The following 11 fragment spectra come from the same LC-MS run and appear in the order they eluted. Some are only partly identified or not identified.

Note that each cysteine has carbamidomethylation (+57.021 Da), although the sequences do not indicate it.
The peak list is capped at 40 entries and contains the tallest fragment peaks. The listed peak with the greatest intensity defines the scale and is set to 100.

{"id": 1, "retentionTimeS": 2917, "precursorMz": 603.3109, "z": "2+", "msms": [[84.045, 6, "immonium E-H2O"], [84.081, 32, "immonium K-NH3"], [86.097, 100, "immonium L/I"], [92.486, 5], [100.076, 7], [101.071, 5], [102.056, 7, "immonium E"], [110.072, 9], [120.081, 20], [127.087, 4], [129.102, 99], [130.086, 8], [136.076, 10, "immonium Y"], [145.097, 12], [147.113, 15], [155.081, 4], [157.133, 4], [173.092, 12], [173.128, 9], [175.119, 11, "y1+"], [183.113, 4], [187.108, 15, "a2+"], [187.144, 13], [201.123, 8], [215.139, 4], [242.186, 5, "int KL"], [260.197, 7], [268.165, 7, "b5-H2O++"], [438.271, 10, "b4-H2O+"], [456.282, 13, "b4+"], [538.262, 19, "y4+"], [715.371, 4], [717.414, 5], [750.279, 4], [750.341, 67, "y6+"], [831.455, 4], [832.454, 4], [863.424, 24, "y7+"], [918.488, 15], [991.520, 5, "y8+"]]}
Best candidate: DVKLPDAYER (almost certain, 99%)
Formula: C53H84N14O18 | Cleavages seen: 5 of 9

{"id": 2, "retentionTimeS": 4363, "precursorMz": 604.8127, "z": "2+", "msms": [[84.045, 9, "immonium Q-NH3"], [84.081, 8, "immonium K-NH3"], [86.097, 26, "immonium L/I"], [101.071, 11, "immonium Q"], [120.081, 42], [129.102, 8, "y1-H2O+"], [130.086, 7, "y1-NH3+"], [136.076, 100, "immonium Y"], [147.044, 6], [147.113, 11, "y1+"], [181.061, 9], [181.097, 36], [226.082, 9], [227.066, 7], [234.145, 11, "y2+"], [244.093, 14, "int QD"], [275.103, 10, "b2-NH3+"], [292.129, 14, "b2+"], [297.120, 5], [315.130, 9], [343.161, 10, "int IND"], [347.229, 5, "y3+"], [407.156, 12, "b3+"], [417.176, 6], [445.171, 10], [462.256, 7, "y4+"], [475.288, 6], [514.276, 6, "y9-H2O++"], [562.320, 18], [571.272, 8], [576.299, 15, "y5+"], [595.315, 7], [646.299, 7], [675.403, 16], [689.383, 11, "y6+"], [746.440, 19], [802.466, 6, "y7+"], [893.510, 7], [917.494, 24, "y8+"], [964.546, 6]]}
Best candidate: YQDLINDISK (almost certain, 99%)
Formula: C53H85N13O19 | Cleavages seen: 8 of 9

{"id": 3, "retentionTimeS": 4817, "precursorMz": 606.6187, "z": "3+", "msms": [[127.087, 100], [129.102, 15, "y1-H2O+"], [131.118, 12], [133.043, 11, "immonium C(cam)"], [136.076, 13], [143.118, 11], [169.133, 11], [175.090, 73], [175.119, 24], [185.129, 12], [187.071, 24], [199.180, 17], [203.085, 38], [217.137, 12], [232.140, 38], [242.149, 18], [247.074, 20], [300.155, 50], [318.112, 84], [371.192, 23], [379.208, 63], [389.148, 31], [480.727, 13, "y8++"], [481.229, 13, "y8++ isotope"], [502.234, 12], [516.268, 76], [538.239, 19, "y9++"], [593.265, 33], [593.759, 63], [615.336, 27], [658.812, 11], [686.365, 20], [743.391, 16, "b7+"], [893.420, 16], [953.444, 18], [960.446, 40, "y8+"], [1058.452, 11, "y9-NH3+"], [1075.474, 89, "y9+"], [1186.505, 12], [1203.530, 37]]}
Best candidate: AADRKSNDMNACHLSK (about even, 60%)

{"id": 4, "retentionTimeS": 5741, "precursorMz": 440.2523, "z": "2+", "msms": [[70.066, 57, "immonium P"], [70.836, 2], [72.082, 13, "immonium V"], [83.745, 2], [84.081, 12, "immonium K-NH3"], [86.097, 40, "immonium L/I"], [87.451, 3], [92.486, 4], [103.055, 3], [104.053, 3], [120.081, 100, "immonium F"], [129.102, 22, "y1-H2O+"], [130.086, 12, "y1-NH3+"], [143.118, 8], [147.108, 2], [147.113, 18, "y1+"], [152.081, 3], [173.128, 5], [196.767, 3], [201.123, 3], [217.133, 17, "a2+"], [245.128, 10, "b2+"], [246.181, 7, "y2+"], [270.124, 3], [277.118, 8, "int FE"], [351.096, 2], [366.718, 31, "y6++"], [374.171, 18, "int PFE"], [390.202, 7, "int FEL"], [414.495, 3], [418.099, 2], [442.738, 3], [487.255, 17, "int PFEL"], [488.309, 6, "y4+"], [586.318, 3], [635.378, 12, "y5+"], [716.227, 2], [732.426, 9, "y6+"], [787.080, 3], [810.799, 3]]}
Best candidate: FPFELVK (more likely than not, 80%)

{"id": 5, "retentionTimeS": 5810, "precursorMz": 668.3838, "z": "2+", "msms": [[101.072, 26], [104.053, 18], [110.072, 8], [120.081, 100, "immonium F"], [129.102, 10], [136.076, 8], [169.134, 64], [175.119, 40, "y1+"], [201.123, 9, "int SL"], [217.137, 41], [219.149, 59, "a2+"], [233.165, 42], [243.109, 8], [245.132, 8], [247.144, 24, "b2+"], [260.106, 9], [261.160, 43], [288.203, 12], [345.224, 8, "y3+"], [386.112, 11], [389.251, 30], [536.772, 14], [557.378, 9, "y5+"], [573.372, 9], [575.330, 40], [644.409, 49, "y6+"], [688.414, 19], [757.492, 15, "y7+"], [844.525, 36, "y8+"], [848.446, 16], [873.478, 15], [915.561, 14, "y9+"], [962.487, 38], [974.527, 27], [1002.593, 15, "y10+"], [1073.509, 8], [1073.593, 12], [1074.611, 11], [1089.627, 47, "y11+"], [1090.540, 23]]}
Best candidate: VFSSASLSLVAVR (almost certain, 99%)
Formula: C60H102N16O18 | Cleavages seen: 9 of 12
Likely co-fragmented peptide: LMQNCLWTLR/2 at m/z 667.84, with b2+ 245.13, y2+ 288.20, y3+ 389.25, y4+ 575.33, y5+ 688.41, y6+ 848.45, y7+ 962.49, y8+ 1090.54

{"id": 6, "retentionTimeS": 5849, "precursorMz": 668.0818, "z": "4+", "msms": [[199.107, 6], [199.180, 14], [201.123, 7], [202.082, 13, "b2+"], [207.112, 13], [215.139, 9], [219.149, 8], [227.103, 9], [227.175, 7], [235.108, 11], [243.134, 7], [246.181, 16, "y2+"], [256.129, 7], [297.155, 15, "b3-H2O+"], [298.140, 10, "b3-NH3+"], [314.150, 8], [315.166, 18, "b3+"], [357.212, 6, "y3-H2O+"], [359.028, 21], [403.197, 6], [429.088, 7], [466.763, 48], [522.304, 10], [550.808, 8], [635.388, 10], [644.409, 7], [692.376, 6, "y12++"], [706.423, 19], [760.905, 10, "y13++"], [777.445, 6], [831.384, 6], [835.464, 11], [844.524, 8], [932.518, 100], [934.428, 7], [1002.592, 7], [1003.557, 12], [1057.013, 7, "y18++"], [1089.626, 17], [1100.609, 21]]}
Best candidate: NSLLEDDNTFHLVRPADEIDEVK (highly likely, 90%)
Formula: C115H181N31O42 | Cleavages seen: 6 of 22
Likely co-fragmented peptide: VFSSASLSLVAVR/2 at m/z 668.38, with y6+ 644.41, y8+ 844.52, y10+ 1002.59, y11+ 1089.63

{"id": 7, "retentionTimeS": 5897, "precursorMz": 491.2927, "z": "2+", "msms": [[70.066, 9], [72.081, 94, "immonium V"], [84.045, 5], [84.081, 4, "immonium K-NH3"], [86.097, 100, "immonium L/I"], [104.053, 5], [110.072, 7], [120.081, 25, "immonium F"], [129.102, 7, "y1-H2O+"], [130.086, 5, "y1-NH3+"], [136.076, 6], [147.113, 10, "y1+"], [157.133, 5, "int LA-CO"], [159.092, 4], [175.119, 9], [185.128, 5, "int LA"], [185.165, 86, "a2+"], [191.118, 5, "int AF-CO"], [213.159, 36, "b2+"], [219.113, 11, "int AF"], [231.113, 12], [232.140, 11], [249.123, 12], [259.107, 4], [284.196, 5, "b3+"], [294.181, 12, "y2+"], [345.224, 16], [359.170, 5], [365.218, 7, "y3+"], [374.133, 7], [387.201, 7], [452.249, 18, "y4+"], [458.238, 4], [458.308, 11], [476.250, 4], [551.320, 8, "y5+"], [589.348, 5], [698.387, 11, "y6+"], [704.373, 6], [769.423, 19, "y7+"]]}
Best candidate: VLAFVSAFK (almost certain, 99%)
Formula: C49H76N10O11 | Cleavages seen: 7 of 8

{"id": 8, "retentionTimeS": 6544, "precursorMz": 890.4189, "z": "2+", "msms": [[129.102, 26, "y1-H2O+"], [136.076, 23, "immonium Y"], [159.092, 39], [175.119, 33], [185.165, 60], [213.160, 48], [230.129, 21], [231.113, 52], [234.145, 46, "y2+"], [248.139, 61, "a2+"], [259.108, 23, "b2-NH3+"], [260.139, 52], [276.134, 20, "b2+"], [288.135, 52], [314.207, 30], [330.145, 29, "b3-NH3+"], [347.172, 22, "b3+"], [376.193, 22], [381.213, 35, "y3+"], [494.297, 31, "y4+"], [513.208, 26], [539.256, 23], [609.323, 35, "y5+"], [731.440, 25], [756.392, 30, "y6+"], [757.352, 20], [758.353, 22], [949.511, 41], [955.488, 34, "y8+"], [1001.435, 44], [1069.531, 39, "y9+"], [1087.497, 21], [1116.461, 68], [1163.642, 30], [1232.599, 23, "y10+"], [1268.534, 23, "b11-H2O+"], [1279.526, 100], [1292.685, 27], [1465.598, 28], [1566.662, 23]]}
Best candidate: QFANSYNAQFDLFSK (almost certain, 99%)
Formula: C82H114N20O25 | Cleavages seen: 10 of 14

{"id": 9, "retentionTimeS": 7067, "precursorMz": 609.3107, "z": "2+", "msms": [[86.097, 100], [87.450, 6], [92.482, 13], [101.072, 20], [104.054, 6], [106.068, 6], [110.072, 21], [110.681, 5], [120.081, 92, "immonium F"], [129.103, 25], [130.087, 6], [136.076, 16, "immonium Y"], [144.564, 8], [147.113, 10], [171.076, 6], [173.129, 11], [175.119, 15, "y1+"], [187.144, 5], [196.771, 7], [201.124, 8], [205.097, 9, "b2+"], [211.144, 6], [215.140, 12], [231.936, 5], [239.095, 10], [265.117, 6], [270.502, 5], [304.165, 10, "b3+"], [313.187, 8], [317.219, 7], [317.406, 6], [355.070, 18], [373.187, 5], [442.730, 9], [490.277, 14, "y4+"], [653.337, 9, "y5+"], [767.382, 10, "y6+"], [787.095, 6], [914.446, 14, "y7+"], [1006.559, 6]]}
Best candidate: FGVFNYAPFR (almost certain, 99%)
Formula: C61H80N14O13 | Cleavages seen: 6 of 9

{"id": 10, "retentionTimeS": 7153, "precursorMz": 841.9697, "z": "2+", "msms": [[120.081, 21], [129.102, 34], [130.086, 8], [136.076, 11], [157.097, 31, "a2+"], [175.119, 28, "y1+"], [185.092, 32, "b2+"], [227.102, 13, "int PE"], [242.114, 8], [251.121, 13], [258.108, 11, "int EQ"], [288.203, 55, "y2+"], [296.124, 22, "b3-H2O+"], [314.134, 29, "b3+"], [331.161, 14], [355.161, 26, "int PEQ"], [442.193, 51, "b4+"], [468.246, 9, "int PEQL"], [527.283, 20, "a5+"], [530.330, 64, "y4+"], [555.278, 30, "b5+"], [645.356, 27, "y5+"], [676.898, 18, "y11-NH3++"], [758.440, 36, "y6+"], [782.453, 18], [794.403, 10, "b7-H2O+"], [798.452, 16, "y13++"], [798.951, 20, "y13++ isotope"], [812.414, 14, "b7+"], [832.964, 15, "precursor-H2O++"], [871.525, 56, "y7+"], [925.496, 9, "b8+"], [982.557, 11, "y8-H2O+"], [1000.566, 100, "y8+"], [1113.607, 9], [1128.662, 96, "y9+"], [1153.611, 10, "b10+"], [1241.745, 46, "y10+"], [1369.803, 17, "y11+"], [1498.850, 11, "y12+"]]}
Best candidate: SPEQLKELLDLELR (almost certain, 99%)
Formula: C74H127N19O25 | Cleavages seen: 12 of 13

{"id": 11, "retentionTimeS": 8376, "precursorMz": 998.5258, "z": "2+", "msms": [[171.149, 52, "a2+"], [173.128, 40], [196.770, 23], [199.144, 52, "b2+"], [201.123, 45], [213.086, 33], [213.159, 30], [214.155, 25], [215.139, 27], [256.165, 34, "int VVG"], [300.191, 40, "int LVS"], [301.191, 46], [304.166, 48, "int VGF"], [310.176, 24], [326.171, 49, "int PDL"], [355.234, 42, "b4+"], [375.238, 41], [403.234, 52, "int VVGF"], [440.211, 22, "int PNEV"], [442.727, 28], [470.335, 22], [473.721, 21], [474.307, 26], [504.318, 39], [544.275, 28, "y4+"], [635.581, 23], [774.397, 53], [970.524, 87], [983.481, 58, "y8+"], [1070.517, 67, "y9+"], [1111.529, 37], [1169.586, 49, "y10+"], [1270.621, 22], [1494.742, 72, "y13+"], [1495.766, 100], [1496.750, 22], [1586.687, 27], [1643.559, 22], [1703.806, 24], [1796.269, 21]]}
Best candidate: VVVGFPDLVSPNEVYSFK (highly likely, 90%)
Formula: C95H142N20O27 | Cleavages seen: 7 of 17

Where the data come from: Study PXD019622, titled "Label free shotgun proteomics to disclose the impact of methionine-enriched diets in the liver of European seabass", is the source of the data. organism=Dicentrarchus labrax. Liver protein extracted in urea/thiourea/CHAPS, 2-D cleanup, SP3 preparation, Trypsin/LysC digestion; nanoLC on 50 cm C18 EASY-Spray column coupled to Q Exactive, positive DDA top-10 HCD; TOP3 precursor-intensity label-free quantification. Sample details: material: liver; time: 85 days of feeding. Digestion enzyme: trypsin. Source instrument: Q Exactive.